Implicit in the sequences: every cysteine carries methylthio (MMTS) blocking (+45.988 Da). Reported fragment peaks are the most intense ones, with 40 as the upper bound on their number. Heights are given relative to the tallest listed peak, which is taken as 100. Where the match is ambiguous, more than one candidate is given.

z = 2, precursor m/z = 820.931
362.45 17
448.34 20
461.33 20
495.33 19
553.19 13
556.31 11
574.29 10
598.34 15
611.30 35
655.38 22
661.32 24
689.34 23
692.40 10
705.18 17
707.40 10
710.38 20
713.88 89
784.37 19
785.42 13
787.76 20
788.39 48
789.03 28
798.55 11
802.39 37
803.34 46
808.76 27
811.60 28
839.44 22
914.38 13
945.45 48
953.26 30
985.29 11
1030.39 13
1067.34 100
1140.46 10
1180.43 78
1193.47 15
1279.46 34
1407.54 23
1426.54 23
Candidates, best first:
#1 TIFVINNEVYDVSK, almost certain
Mods: none | Cleavages seen: 10 of 13 | Taxon: Bemisia tabaci | Observed mass: 1639.847 Da | Order taken from the database: T1-I2, D11-V12, S13-K14
Fragment ions:
362.45 17 n/a
448.34 20 y4
461.33 20 b4
495.33 19 n/a
553.19 13 n/a
556.31 11 b5-H2O
574.29 10 b5
598.34 15 n/a
611.30 35 y5
655.38 22 n/a
661.32 24 n/a
689.34 23 n/a
692.40 10 y6-H2O
705.18 17 n/a
707.40 10 n/a
710.38 20 y6
713.88 89 y12^2
784.37 19 b7-H2O
785.42 13 n/a
787.76 20 n/a
788.39 48 n/a
789.03 28 n/a
798.55 11 n/a
802.39 37 b7
803.34 46 n/a
808.76 27 n/a
811.60 28 precursor-H2O^2
839.44 22 y7
914.38 13 b8-NH3
945.45 48 n/a
953.26 30 y8
985.29 11 n/a
1030.39 13 b9
1067.34 100 y9
1140.46 10 n/a
1180.43 78 y10
1193.47 15 b10
1279.46 34 y11
1407.54 23 b12
1426.54 23 y12

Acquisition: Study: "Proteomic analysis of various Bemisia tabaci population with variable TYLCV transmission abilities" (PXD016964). The sample was prepared from Bemisia tabaci. Recorded for this sample: material: whole adult insects; medium: cotton seedlings. Protein digestion was performed with trypsin. The mass spectrometer was LTQ Orbitrap Velos. Expect fragment mass errors of up to 0.5 m/z.